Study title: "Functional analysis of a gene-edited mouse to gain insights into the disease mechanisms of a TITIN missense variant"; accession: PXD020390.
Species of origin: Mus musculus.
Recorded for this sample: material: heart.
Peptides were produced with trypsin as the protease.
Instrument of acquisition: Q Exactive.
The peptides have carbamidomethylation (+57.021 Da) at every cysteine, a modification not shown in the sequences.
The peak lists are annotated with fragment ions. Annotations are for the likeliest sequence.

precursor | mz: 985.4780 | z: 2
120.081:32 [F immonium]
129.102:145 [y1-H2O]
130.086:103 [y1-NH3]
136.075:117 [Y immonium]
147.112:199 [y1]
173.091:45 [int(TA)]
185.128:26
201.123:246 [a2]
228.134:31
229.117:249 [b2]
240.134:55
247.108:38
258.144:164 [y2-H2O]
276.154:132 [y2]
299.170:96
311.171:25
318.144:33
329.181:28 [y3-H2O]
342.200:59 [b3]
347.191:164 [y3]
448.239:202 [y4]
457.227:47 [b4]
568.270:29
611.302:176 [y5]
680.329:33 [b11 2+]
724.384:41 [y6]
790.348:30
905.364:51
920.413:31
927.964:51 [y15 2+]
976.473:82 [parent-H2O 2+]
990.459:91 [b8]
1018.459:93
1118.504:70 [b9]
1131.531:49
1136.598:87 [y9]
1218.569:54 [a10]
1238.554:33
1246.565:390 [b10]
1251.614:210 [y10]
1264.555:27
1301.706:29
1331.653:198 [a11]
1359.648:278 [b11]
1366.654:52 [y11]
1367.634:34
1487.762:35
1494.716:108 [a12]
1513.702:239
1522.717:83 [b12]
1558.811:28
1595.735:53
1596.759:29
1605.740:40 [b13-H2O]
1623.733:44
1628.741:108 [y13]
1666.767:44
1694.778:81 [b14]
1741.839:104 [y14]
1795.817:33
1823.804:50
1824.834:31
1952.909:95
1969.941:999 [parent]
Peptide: DLIDFDDRQQIYTAEK
Confidence: 99%
Modified residues: none | Theoretical neutral mass: 1968.9429 Da | Matched intensity: 79% | Organism: Mus musculus | Observed mass: 1968.941 Da